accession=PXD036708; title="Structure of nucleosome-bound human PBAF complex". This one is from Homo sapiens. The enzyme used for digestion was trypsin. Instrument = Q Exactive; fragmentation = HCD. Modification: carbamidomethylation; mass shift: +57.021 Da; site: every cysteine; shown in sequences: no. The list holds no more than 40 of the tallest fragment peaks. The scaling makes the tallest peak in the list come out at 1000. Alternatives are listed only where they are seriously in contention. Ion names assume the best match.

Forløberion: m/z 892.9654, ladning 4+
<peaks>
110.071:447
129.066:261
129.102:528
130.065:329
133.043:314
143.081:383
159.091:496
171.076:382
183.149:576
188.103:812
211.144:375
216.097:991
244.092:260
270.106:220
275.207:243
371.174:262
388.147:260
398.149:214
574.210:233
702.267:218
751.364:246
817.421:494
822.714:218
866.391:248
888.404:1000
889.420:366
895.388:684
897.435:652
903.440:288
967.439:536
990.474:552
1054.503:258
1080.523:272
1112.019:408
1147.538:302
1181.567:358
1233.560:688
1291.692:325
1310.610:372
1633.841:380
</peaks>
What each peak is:
y12: 1291.69
b3: 398.15
b30++: 1633.84
y1-H2O: 129.10
b19-NH3++: 1080.52
immonium H: 110.07
Putative peptide: EMHLAEQVTNNLKELAQQVTPGDIVSTYGVRK - possible, 60%; else anything else - possible, 40%